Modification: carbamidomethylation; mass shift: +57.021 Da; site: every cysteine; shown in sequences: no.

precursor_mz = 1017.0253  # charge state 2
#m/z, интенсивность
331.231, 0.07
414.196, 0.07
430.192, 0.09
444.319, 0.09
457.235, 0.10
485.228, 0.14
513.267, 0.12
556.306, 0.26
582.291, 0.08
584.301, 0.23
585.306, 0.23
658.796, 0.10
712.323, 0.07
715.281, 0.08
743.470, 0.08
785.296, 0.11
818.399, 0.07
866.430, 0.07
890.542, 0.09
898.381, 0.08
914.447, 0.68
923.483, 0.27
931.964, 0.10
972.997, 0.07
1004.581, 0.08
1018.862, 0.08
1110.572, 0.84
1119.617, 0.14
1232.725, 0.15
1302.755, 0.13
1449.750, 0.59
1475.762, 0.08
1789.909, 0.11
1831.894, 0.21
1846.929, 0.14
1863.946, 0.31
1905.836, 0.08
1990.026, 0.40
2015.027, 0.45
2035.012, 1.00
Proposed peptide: GIVN(deam)GAAPELPVPTGGPMAGAR
Chance of being right: 55%
Precursor neutral mass: 2032.036 Da
Peak assignments: 914.447 is y10, 1110.572 is y12, 1449.750 is y15, 931.964 is y20++, 513.267 is b6, 584.301 is b7, 923.483 is b10, 1119.617 is b12, 556.306 is a7

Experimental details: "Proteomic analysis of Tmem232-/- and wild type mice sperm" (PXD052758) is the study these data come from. The sample is from Mus musculus. The sample: material: sperm from caudal epididymis; time: 8 weeks old; multiplexed genotypes: Tmem232 knockout and wild type. Protease: trypsin. These spectra were measured on timsTOF Pro. Multiply charged fragments may be listed at their singly charged m/z, since the data were charge-deconvoluted.